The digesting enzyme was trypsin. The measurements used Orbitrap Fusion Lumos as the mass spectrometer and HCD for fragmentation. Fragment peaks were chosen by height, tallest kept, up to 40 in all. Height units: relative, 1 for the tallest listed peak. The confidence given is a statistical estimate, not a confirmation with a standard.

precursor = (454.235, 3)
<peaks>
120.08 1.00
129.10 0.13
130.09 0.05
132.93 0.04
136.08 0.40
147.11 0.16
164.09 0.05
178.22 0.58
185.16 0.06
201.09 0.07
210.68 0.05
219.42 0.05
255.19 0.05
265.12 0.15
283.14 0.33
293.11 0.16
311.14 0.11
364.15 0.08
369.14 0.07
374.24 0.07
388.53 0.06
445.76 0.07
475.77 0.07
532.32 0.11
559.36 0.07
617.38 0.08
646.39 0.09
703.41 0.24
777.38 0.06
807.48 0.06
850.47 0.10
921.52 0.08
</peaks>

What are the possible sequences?
FYEAFSK[GG]NLK, probability 99%

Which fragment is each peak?
120.08 (immonium F); 129.10 (y1-H2O); 130.09 (y1-NH3); 136.08 (immonium Y); 147.11 (y1); 201.09 (int EA); 265.12 (int YE-CO); 283.14 (a2); 293.11 (int YE); 311.14 (b2); 364.15 (int YEA); 374.24 (y3); 703.41 (y5); 850.47 (y6); 921.52 (y7)

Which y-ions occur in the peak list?
y1, y3, y5, y6 and y7.

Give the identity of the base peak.
The peak at m/z 120.08 belongs to immonium F, i.e. the immonium ion of phenylalanine.

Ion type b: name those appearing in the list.
b2.

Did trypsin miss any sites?
No missed sites.